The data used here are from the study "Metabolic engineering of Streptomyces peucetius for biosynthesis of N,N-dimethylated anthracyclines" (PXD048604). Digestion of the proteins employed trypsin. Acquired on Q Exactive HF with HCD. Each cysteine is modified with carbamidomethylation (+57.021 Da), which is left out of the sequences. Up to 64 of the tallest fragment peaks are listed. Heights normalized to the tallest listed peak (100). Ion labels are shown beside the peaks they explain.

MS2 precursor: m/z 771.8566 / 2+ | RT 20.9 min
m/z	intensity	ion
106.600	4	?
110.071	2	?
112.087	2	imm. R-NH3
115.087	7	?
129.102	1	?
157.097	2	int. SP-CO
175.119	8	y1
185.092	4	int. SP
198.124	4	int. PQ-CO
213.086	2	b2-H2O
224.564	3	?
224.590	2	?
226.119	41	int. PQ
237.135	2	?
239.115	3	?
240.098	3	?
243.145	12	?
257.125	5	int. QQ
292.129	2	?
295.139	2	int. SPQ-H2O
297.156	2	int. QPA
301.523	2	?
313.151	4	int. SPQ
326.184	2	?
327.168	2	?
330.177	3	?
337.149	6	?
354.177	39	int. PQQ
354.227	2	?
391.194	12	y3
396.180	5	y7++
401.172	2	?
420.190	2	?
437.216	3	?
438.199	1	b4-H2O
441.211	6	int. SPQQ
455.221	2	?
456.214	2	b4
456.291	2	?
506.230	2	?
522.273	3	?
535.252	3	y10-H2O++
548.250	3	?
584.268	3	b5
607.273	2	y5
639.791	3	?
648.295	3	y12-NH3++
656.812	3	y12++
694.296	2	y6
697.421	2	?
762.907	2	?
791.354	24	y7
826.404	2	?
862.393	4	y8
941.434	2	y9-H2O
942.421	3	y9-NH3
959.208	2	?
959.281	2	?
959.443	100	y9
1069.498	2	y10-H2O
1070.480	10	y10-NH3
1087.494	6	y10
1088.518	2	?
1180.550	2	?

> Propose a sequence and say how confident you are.
[Acetyl]-TSPQQPAPSTDSER
How sure: secure

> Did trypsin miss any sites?
Zero.

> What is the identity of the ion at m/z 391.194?
It is y3 at m/z 391.194: the last 3 residues (SER), charge 1+.

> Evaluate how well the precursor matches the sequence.
The error is +1.9 ppm, given a calculated m/z of 771.8552.

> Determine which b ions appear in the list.
b4 and b5.